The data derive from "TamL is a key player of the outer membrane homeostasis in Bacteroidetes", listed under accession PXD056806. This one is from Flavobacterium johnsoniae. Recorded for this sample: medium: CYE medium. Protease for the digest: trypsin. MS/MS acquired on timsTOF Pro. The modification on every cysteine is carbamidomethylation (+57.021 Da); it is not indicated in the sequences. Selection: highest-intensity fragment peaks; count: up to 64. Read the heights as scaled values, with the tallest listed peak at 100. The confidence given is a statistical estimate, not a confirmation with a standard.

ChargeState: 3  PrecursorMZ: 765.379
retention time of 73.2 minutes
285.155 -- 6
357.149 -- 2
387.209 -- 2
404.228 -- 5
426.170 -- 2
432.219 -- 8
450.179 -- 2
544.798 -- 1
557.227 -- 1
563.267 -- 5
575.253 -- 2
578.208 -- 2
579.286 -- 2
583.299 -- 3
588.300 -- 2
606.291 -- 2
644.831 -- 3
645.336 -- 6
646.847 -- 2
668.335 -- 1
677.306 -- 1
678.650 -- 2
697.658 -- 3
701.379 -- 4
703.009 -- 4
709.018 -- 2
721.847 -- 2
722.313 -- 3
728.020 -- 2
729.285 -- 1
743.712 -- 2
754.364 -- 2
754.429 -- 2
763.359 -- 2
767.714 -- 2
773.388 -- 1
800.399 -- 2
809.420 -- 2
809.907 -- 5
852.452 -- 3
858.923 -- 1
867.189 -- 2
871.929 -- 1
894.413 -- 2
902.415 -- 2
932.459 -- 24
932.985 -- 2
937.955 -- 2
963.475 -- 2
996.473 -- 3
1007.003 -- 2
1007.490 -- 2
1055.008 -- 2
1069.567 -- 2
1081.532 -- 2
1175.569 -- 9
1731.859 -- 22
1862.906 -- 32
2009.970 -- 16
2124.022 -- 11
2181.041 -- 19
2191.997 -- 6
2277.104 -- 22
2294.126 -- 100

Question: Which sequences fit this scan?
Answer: LGNFMNSEIIGHETTSAFGIR
Confidence: 99%

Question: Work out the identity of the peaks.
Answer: 285.155 = b3, 404.228 = a4, 432.219 = b4, 450.179 = int(GNFM), 563.267 = b5, 579.286 = y11-18^2, 588.300 = y11^2, 644.831 = y12^2, 677.306 = b6, 701.379 = y13^2, 721.847 = b13^2, 763.359 = b14-18^2, 800.399 = y15-18^2, 809.420 = y15^2, 852.452 = y8, 963.475 = y9-18, 996.473 = y18-18^2, 1175.569 = y11, 1731.859 = y16, 1862.906 = y17, 2009.970 = y18, 2124.022 = y19, 2181.041 = y20, 2294.126 = parent

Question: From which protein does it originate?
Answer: Phosphatidylglycerol--prolipoprotein diacylglyceryl transferase (lgt, A0A1M7C0U2), residues 152 to 172.

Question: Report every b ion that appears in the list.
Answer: b3, b4, b5, b6 and b13.